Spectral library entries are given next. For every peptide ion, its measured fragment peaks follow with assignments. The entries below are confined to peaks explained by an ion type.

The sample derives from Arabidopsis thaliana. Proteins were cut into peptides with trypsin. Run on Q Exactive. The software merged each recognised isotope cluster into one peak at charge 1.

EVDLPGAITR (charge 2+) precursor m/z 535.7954
175.117 | 4 y1; 201.122 | 16 a2; 211.106 | 7 b2-18; 229.117 | 4 b2; 276.165 | 2 y2
326.132 | 12 b3-18; 344.142 | 7 b3; 517.306 | 8 y5; 597.331 | 2 y6-17; 614.357 | 100 y6
727.442 | 7 y7; 842.464 | 23 y8
Reliability: 99%

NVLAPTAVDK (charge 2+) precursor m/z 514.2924
129.101 | 2 y1-18; 141.101 | 14 int(AP-28); 147.112 | 3 y1; 157.132 | 8 int(LA-28); 169.096 | 17 int(AP)
171.111 | 1 int(AV); 185.127 | 3 int(LA); 186.122 | 100 a2; 214.117 | 41 b2; 244.125 | 1 y2-18
252.134 | 10 int(APT-18); 262.138 | 4 y2; 270.143 | 13 int(APT); 310.173 | 2 b3-17; 315.674 | 8 y6^2
327.200 | 15 b3; 341.179 | 1 int(APTA); 361.206 | 4 y3; 369.211 | 8 int(PTAV); 398.237 | 1 b4
432.243 | 2 y4; 484.237 | 8 int(PTAVD); 612.328 | 2 y6-18; 630.341 | 66 y6; 701.377 | 46 y7
814.461 | 80 y8
Reliability: 99%

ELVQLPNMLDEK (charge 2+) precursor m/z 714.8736
129.102 | 3 y1-18; 130.085 | 2 y1-17; 147.112 | 2 y1; 201.123 | 2 int(LD-28); 212.102 | 3 int(PN)
213.159 | 1 int(LV); 214.154 | 3 int(QL-28); 215.138 | 23 a2; 225.122 | 8 b2-18; 228.133 | 24 int(VQ)
229.117 | 2 int(LD); 242.149 | 3 int(QL); 243.133 | 29 b2; 276.154 | 2 y2; 324.190 | 10 b3-18
341.217 | 10 int(LVQ); 342.201 | 4 b3; 343.141 | 9 int(PNM); 391.181 | 3 y3; 452.248 | 6 b4-18
456.226 | 2 int(LPNM); 470.259 | 7 b4; 535.270 | 2 y9-18^2; 565.333 | 2 b5-18; 571.252 | 9 int(PNMLD)
635.304 | 3 y5; 700.294 | 6 int(PNMLDE); 828.393 | 2 y7-18; 846.399 | 100 y7; 959.485 | 34 y8
1070.517 | 17 y9-17; 1087.539 | 15 y9; 1186.613 | 9 y10
Reliability: 99%

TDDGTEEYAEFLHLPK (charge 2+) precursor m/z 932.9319
129.102 | 7 y1-18; 147.112 | 14 y1; 217.081 | 22 b2; 223.154 | 9 int(LH-28); 226.154 | 8 y2-18
244.164 | 100 y2; 251.149 | 11 int(LH); 332.107 | 4 b3; 357.248 | 21 y3; 389.129 | 7 b4
398.218 | 4 int(FLH); 472.167 | 12 b5-18; 494.308 | 9 y4; 511.302 | 6 int(FLHL); 607.388 | 5 y5
954.538 | 43 y8; 1117.596 | 41 y9; 1246.635 | 15 y10; 1864.846 | 73 p
Reliability: 99%

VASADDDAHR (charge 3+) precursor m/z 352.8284
131.081 | 29 int(AS-28); 141.065 | 5 int(AS-18); 143.117 | 16 a2; 159.075 | 21 int(AS); 171.112 | 9 b2
175.118 | 20 y1; 187.070 | 2 int(AD); 203.065 | 7 int(DD-28); 231.059 | 5 int(DD); 274.102 | 4 int(SAD)
307.135 | 5 y5^2; 312.176 | 9 y2; 383.213 | 25 y3; 470.198 | 2 y9-18^2; 498.238 | 26 y4
559.231 | 4 b6; 613.265 | 34 y5; 710.282 | 5 y6-18; 728.291 | 100 y6; 799.327 | 50 y7
886.360 | 26 y8
Reliability: 99%

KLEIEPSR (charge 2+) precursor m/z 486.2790
175.118 | 18 y1; 214.189 | 2 a2; 224.174 | 4 b2-18; 225.157 | 3 b2-17; 242.184 | 7 b2
342.174 | 7 y3-17; 353.215 | 4 b3-18; 359.200 | 26 y3; 488.242 | 15 y4; 601.325 | 30 y5
712.357 | 6 y6-18; 730.365 | 79 y6; 843.449 | 81 y7; 971.543 | 100 p
Reliability: 99%